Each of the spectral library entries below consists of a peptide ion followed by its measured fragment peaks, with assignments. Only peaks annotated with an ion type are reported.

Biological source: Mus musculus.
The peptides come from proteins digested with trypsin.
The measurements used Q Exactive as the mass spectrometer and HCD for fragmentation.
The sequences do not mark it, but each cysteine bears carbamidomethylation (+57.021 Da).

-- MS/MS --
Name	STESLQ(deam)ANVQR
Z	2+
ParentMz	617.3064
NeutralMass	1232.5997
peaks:
86.097|53 <imm L/I>
102.055|30 <imm E>
161.092|33 <a2>
171.076|52 <b2-18>
173.128|15 <int(SL-28)>
175.119|55 <y1>
189.086|44 <b2>
201.123|22 <int(SL)>
231.097|11 <int(TE)>
243.134|15 <int(LQ(deam))>
300.118|30 <b3-18>
387.151|18 <b4-18>
516.288|23 <y4>
587.326|69 <y5>
716.367|100 <y6>
829.451|38 <y7>
916.483|70 <y8>
1045.527|35 <y9>
Reliability: very strong

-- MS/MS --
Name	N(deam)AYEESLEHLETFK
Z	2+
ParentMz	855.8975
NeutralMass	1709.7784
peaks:
120.081|13 <imm F>
129.102|19 <y1-18>
130.086|13 <y1-17>
136.076|100 <imm Y>
147.113|24 <y1>
159.076|13 <a2>
201.123|11 <int(SL)>
293.113|22 <int(YE)>
294.181|11 <y2>
350.136|9 <b3>
395.229|15 <y3>
422.156|8 <int(YEE)>
451.183|9 <a4>
479.180|7 <b4>
524.273|20 <y4>
637.357|16 <y5>
672.328|9 <y11-18^2>
681.334|11 <y11^2>
774.417|26 <y6>
903.456|16 <y7>
1016.540|12 <y8>
1103.571|25 <y9>
1232.618|16 <y10>
1343.645|8 <y11-18>
1361.659|16 <y11>
Reliability: very strong

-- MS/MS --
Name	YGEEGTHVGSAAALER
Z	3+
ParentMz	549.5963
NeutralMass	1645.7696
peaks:
136.075|100 <imm Y>
175.118|15 <y1>
187.070|4 <int(GE)>
193.096|8 <a2>
209.139|4 <int(HV-28)>
221.091|11 <b2>
237.134|5 <int(HV)>
296.135|5 <int(GTH)>
417.244|4 <y3>
425.176|3 <int(EGTH)>
488.283|5 <y4>
505.772|8 <y10^2>
559.319|6 <y5>
584.805|3 <y12^2>
630.355|4 <y6>
640.320|3 <y13-18^2>
649.326|3 <y13^2>
704.844|5 <y14-18^2>
717.389|6 <y7>
733.352|4 <y15-18^2>
742.357|14 <y15^2>
742.860|14 <y15^2 iso1>
774.408|53 <y8>
873.475|24 <y9>
1010.543|6 <y10>
Reliability: very strong